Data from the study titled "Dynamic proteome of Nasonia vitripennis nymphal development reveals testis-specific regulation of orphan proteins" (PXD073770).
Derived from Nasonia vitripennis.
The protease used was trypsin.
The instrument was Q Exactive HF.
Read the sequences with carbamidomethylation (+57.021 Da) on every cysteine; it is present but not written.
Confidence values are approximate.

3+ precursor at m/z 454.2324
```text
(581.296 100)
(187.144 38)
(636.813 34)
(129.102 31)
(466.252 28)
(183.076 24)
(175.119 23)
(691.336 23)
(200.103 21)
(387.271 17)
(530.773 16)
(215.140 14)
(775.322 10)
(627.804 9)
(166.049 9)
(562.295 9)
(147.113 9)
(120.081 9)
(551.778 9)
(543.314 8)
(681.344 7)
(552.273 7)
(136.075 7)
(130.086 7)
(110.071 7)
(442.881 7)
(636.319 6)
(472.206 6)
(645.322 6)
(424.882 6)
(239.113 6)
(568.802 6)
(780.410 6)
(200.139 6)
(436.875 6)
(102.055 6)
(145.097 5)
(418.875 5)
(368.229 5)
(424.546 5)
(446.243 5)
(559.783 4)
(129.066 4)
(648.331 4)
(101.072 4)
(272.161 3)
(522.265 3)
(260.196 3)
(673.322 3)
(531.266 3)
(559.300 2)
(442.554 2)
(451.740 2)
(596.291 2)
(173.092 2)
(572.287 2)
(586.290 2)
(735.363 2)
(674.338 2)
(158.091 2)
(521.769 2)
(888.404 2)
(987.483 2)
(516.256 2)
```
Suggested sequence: AQTETRDGDLVR
Probability: 99%
Calculated monoisotopic mass: 1359.6743 Da
Mass error: +0.8 ppm
Explained intensity: 47%
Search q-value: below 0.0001
Source protein: Uncharacterized protein (100122638, A0A7M7QGX3)
Neutral mass: 1359.675 Da
Residues whose order the peaks leave open: T5-D9, L10-V11
Marked peaks:
* 175.119 = y1
* 387.271 = y3
* 466.252 = y8 2+
* 530.773 = y9 2+
* 581.296 = y10 2+
* 645.322 = y11 2+
* 200.103 = b2
* 158.091 = y1-NH3
* 521.769 = y9-H2O 2+
* 572.287 = y10-H2O 2+
* 636.319 = y11-H2O 2+
* 636.813 = y11-NH3 2+
* 183.076 = b2-NH3
* 101.072 = immonium Q
* 102.055 = immonium E